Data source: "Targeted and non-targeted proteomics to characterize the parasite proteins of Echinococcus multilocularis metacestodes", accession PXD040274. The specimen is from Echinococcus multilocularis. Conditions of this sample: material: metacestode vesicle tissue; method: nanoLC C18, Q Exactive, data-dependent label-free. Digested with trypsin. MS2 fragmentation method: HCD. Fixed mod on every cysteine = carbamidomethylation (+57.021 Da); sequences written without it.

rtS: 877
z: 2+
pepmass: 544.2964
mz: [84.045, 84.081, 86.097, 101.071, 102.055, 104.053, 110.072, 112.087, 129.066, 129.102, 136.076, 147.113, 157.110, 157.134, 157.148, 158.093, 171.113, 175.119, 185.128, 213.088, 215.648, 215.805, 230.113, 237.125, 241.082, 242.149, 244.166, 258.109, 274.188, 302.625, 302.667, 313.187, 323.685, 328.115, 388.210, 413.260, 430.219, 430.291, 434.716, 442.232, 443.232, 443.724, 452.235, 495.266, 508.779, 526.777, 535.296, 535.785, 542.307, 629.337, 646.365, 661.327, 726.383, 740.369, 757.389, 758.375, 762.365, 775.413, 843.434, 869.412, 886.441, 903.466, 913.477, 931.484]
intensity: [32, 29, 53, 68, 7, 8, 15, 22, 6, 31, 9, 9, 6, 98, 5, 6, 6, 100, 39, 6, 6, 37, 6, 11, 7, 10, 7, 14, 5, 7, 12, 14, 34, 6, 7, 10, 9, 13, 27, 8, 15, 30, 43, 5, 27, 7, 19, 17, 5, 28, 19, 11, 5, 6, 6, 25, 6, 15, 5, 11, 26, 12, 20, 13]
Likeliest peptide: ALQESEVRR, probability 99%
Mods: none; Theoretical neutral mass: 1086.5782 Da; Intensity explained: 72%; Source protein: Crumbs 1 (EmuJ_000338500, A0A068Y2H2); Organism: Echinococcus multilocularis; Residues whose order the peaks leave open: S5-E6, V7-R8
Annotation: 175.119 (y1), 430.291 (y3), 646.365 (y5), 323.685 (y5^2), 775.413 (y6), 388.210 (y6^2), 903.466 (y7), 452.235 (y7^2), 508.779 (y8^2), 185.128 (b2), 313.187 (b3), 442.232 (b4), 913.477 (b8), 157.110 (y1-H2O), 158.093 (y1-NH3), 413.260 (y3-NH3), 542.307 (y4-NH3), 629.337 (y5-NH3), 757.389 (y6-H2O), 758.375 (y6-NH3), 886.441 (y7-NH3), 443.232 (y7-H2O^2), 443.724 (y7-NH3^2), 157.134 (a2), 535.296 (prec-H2O^2), 535.785 (prec-NH3^2), 230.113 (internal QE-CO), 242.149 (internal LQ), 258.109 (internal QE), 84.045 (imm(E-H2O)), 86.097 (imm(L/I)), 101.071 (imm(Q)), 102.055 (imm(E)), 112.087 (imm(R-NH3))